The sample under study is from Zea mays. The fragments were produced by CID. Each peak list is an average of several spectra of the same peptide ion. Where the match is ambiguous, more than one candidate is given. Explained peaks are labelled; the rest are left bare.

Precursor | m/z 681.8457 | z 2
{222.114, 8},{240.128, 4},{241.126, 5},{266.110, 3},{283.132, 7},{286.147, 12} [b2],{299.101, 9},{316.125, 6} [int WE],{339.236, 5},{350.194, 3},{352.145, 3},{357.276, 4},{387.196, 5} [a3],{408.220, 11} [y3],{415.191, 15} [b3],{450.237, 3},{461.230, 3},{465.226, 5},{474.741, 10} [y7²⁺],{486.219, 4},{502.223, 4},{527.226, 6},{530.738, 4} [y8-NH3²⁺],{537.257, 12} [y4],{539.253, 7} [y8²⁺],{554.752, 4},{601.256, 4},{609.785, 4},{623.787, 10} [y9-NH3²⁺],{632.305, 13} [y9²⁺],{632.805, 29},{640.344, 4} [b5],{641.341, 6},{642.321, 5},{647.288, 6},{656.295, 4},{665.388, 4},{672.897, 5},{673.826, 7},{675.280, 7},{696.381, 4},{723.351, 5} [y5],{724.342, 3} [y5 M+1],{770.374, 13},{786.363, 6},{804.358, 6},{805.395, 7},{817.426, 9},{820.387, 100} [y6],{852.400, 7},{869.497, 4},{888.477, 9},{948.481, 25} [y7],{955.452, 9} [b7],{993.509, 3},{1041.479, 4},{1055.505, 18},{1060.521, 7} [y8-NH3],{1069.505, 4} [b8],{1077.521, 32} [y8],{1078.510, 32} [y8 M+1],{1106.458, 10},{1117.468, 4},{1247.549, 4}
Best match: VWEKPWENFK - very high, 99%
PTMs: none; Molecular formula: C67H91N15O16; Explained intensity: 55%; From protein: Cystatin-1 (RAMDAZC7, P31726); Order taken from the database: F9-K10